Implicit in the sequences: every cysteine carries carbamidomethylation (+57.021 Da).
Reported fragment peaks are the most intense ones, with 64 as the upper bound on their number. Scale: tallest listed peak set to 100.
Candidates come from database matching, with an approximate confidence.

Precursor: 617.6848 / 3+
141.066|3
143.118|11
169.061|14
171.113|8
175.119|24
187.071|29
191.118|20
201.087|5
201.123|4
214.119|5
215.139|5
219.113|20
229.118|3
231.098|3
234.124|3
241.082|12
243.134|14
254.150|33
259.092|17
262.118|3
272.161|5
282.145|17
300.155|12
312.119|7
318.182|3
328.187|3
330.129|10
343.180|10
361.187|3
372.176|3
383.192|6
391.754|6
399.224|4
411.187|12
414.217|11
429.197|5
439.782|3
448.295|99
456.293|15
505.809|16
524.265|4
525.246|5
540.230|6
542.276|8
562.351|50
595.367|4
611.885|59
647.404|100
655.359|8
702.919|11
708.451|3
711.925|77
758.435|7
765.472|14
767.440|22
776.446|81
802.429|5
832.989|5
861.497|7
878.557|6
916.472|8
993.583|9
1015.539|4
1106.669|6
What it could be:
1. EGIEEAVLDIGLRPAIR	firm
Intensity explained: 83%
Bond coverage: 12 of 16
From protein: Large ribosomal subunit protein uL18 (rpl18, O26130)
Protein positions: 96-112
Species: Methanothermobacter thermautotrophicus
Precursor neutral mass: 1850.033 Da
Order taken from the database: G11-R13, P14-I16
Peak identities:
141.066|3 [?]
143.118|11 [GI-CO internal]
169.061|14 [b2-H2O]
171.113|8 [GI internal]
175.119|24 [y1]
187.071|29 [b2]
191.118|20 [?]
201.087|5 [EA internal]
201.123|4 [LD-CO internal]
214.119|5 [?]
215.139|5 [IE-CO internal]
219.113|20 [?]
229.118|3 [LD internal]
231.098|3 [EE-CO internal]
234.124|3 [?]
241.082|12 [EE-H2O internal]
243.134|14 [IE internal]
254.150|33 [?]
259.092|17 [EE internal]
262.118|3 [?]
272.161|5 [a3]
282.145|17 [b3-H2O]
300.155|12 [b3]
312.119|7 [EEA-H2O internal]
318.182|3 [?]
328.187|3 [VLD internal]
330.129|10 [EEA internal]
343.180|10 [?]
361.187|3 [?]
372.176|3 [IEE internal]
383.192|6 [?]
391.754|6 [y7(2+)]
399.224|4 [AVLD internal]
411.187|12 [b4-H2O]
414.217|11 [?]
429.197|5 [b4]
439.782|3 [y8-NH3(2+)]
448.295|99 [y8(2+)]
456.293|15 [y4]
505.809|16 [y9(2+)]
524.265|4 [?]
525.246|5 [?]
540.230|6 [b5-H2O]
542.276|8 [?]
562.351|50 [y10(2+)]
595.367|4 [y5-NH3]
611.885|59 [y11(2+)]
647.404|100 [y12(2+)]
655.359|8 [?]
702.919|11 [y13-H2O(2+)]
708.451|3 [y6-NH3]
711.925|77 [y13(2+)]
758.435|7 [?]
765.472|14 [y7-NH3]
767.440|22 [y14-H2O(2+)]
776.446|81 [y14(2+)]
802.429|5 [?]
832.989|5 [y15(2+)]
861.497|7 [y16(2+)]
878.557|6 [y8-NH3]
916.472|8 [?]
993.583|9 [y9-NH3]
1015.539|4 [?]
1106.669|6 [y10-NH3]

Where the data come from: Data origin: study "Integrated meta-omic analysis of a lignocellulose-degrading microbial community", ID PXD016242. The protease used was trypsin. Mass spectrometer: Q Exactive. Fragmentation method: HCD.